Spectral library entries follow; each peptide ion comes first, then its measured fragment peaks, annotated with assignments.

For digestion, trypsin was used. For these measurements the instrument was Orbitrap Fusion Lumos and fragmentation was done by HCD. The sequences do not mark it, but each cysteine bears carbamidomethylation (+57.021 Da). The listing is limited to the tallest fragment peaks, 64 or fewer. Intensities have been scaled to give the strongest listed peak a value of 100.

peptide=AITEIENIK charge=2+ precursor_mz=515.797
120.082	4	?
129.103	12	y_1-H2O
130.087	3	y_1-NH3
136.077	9	?
143.119	3	?
147.114	10	y_1
157.135	100	a_2
159.093	3	?
173.130	3	?
175.121	8	?
185.093	4	?
185.130	29	b_2
187.146	3	IT-CO internal
197.130	4	IT-H2O internal
200.141	3	?
201.124	4	?
203.105	15	TE-CO internal
213.089	5	TE-H2O internal
215.141	8	IT internal
223.157	14	?
231.099	21	TE internal
243.136	5	EI internal
244.094	7	EN internal
251.153	7	?
260.199	6	y_2
268.169	4	b_3-H2O
286.177	4	b_3
288.206	17	?
326.175	3	ITE-H2O internal
344.184	7	ITE internal
354.171	3	?
357.175	13	?
357.227	5	?
374.243	17	y_3
397.212	3	b_4-H2O
399.217	3	?
442.271	4	?
464.253	3	?
470.265	2	IENI internal
471.273	3	y_8-H2O^2
473.228	6	TEIE internal
485.274	7	y_4-H2O
486.229	3	?
503.287	24	y_4
506.793	3	precursor-H2O^2
569.266	5	?
570.250	3	?
587.271	11	?
599.326	2	?
616.372	53	y_5
682.350	3	?
683.329	3	?
689.402	4	?
700.357	7	?
727.403	7	y_6-H2O
738.412	3	?
745.416	27	y_6
780.432	16	?
802.420	4	?
828.456	3	y_7-H2O
829.440	3	y_7-NH3
846.464	97	y_7
856.446	7	?
893.519	5	?
Posterior probability: 99%

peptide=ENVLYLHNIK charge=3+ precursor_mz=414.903
120.082	11	?
129.104	21	y_1-H2O
130.087	12	y_1-NH3
136.077	52	immonium Y
143.083	13	?
147.114	22	y_1
159.093	7	?
166.063	7	?
175.121	6	?
181.062	11	?
183.151	44	?
185.166	9	?
186.126	7	?
209.057	7	?
211.146	26	?
213.089	31	?
226.084	12	b_2-H2O
230.116	22	?
234.147	14	?
244.094	6	b_2
248.163	10	?
249.162	34	?
251.152	35	?
252.112	19	?
256.153	7	y_4^2
268.169	6	?
272.162	6	?
277.155	7	?
280.132	42	?
287.168	14	?
297.159	7	?
312.698	11	y_5^2
326.174	18	?
344.979	13	?
347.185	6	?
347.233	6	?
351.206	6	?
358.224	100	?
361.248	15	?
365.196	20	?
369.218	6	?
374.243	18	y_3
393.217	8	?
394.230	18	y_6^2
398.222	18	?
399.225	24	?
427.219	9	?
464.292	7	?
476.274	11	?
478.283	7	?
487.293	6	?
505.303	61	?
511.304	48	y_4
528.262	11	?
573.329	76	?
581.333	11	?
599.343	7	?
600.379	7	?
618.388	83	?
624.389	33	y_5
641.347	11	?
686.414	17	?
715.443	58	?
787.452	18	y_6
Posterior probability: 99%

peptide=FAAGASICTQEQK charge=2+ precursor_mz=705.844
120.082	86	immonium F
129.066	6	AG internal
129.102	11	y_1-H2O
130.087	7	y_1-NH3
136.076	14	?
147.113	14	y_1
155.082	5	?
181.704	5	?
191.102	7	?
191.119	79	a_2
200.104	17	AAG internal
213.123	4	?
219.092	6	?
219.115	100	b_2
237.125	26	?
240.136	7	?
243.147	5	?
245.130	12	?
254.150	5	?
257.164	6	y_2-H2O
258.109	5	QE internal
258.148	12	y_2-NH3
269.126	13	?
271.142	17	AAGA internal
275.174	13	y_2
276.135	12	?
287.137	6	AGAS internal
290.151	10	b_3
302.153	7	?
319.178	9	a_4
332.154	5	?
347.174	15	b_4
361.152	7	?
372.132	5	?
373.189	9	?
382.213	9	?
386.206	20	y_3-H2O
390.149	8	CTQ internal
390.220	10	?
404.218	17	y_3
416.194	10	?
487.232	9	b_6-H2O
514.264	9	y_4-H2O
515.248	10	y_4-NH3
519.189	10	CTQE internal
529.281	8	?
532.275	15	y_4
534.237	15	?
552.256	6	?
615.315	5	y_5-H2O
633.325	37	y_5
662.650	6	?
719.305	5	?
775.361	6	?
776.334	12	y_6-NH3
793.359	98	y_6
906.445	48	y_7
975.457	8	y_8-H2O
993.476	84	y_8
1064.505	26	y_9
1121.536	60	y_10
1133.528	11	?
1174.547	7	?
1192.573	54	y_11
Posterior probability: 99%